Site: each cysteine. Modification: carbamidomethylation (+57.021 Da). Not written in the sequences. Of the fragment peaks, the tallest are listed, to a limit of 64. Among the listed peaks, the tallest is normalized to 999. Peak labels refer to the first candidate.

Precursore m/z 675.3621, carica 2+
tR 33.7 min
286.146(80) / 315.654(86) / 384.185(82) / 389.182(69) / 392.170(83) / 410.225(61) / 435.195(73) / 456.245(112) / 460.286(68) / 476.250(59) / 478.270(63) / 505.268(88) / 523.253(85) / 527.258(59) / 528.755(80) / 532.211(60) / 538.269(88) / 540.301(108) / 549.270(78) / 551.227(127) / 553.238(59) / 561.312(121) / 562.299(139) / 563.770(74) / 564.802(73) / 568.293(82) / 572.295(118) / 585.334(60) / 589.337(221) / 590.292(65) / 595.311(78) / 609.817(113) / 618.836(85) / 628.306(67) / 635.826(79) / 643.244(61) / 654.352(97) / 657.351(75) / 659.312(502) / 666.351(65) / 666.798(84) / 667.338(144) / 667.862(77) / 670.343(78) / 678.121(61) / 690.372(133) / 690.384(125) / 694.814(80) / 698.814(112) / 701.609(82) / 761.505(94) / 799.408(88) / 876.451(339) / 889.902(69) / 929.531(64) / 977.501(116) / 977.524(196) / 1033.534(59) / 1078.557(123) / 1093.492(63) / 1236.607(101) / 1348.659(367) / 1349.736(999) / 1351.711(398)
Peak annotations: 876.451 = y_8+ | 589.337 = y_6+ | 690.384 = y_7+ | 1078.557 = y_10+ | 572.295 = y_6-NH3+ | 977.501 = y_9+ | 609.817 = y_12-H2O++ | 456.245 = b_5-H2O+ | 1236.607 = y_12+ | 666.351 = p-H2O++ | 476.250 = y_5+
Putative peptide: LGTTTWTLSNGAK, probability 99%
Modified residues: none
Precursor mass error: +8.1 ppm
Cleavages seen: 7 of 12
Precursor neutral mass: 1348.710 Da
Stretches of unproven order: G2-T3, S9-K13

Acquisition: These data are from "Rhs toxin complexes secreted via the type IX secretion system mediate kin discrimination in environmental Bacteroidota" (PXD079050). The sample under study is from Chryseobacterium nematophagum. Recorded for this sample: material: culture supernatant (secreted proteins); time: overnight culture; extract: TCA precipitation. The proteins underwent trypsin digestion. The experiment used timsTOF HT as its mass spectrometer.